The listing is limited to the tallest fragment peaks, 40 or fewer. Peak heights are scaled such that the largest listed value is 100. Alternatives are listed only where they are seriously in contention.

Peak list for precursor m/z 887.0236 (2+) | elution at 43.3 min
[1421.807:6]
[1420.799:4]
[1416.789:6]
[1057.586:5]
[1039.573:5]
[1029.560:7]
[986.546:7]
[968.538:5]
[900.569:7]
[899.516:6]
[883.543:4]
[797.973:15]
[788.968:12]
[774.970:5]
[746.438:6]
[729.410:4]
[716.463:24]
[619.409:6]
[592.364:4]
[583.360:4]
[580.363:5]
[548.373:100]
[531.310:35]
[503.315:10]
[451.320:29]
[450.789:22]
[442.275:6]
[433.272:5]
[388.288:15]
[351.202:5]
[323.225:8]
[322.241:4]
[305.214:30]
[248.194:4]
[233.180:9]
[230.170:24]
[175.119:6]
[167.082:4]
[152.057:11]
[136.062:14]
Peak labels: 305.21 tag ion, 451.32 y1, 548.37 y2, 619.41 y3, 716.46 y4, 899.52 b5, 968.54 b6-H2O, 986.55 b6, 1039.57 b7-H2O, 1057.59 b7
Sequence: [+42.0106]-PEPTK[+304.2071]SAPAPK[+304.2071], 99%
Calculated monoisotopic mass: 1772.0329 Da
Mass error: -0.2 ppm
Backbone bonds with an ion: 6 of 10
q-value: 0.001
Taxon: Mus musculus
Observed mass: 1772.033 Da
Stretches of unproven order: P1-K5

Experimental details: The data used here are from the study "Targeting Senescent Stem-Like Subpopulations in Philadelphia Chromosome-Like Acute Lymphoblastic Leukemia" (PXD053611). Sampled organism(s): Mus musculus. Sample conditions: run type: fraction series; material: leukemia cells from xenograft; health: CRLF2-rearranged Ph-like B-cell acute lymphoblastic leukemia; treatment: ruxolitinib in vivo; extract: TiO2 phosphopeptide enrichment; mixed channels: ruxolitinib 0, 3, 7, 28, 56 days in two xenograft models; fraction: 19. Digest: trypsin. These are HCD spectra acquired on Q Exactive HF.